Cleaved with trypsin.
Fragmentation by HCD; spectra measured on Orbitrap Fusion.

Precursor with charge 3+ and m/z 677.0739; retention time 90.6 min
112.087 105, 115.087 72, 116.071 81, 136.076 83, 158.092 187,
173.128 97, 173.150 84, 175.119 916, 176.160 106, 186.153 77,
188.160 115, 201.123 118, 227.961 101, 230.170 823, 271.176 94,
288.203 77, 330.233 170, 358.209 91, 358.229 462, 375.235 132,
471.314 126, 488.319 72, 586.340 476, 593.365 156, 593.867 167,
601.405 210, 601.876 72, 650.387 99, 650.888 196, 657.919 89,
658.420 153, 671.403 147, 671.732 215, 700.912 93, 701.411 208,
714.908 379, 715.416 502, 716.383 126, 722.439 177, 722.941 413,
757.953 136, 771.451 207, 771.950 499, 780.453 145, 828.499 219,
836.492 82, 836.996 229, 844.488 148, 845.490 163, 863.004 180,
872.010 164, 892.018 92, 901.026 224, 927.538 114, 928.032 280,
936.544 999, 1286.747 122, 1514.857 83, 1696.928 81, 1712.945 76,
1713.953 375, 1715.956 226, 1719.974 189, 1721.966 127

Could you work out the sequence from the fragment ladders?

Since the precursor at m/z 677.0739 has charge 3+, its neutral mass is 2028.200 Da.

y ladder as read from the C-terminus, with water plus a proton (19.018) as the base:
y1 175.119: +156.101 = R
y2 288.203: +113.084 = L/I
y3 375.235: +87.032 = S
y4 488.319: +113.084 = L/I
y5 601.405: +113.086 = L/I
y7 844.488: +243.083 = perhaps D + Q, or E + N, or G + W (order unknown)
What is left from the last y ion to MH+: 1184.72 = a gap that this step does not resolve

b ions: N-terminus first, starting mass one proton (1.007):
b1 358.229: +357.222 = Q with the terminal +229.16
b2 471.314: +113.085 = L/I
b3 586.340: +115.026 = D

Given the precursor mass, the b ion at 586.340 and the y ion at 844.488 break bonds that are 599.39 apart: a gap that this step does not resolve

From these steps alone: (tmt)-QLD[599.39 Da][243.083 Da]LLSLR. L stands for leucine or isoleucine, which have the same mass.

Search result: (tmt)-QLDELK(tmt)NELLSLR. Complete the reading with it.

ELK(tmt) accounts for the 599.39 gap (calc. 599.385).
NE accounts for the 243.083 gap (calc. 243.086).
Total: 2028.198 Da calculated, 2028.200 Da from the precursor.

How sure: 99%
Interpreted peaks:
ion	m/z
imm(R-NH3)	112.09
y1-NH3	158.09
y1	175.12
tag ion	230.17
y2-NH3	271.18
y2	288.20
a1	330.23
y3-NH3	358.21
b1	358.23
y3	375.24
b2	471.31
y4	488.32
b3	586.34
b6(2+)	593.37
b6(2+) 13C	593.87
y5	601.41
b7(2+)	650.39
y9(2+)	657.92
precursor-NH3(3+)	671.40
precursor-NH3(3+) 13C	671.73
b8(2+)	714.91
internal DELK(tmt)	715.42
y10(2+)	722.44
b9(2+)	771.45
y12(2+)	836.49
y7	844.49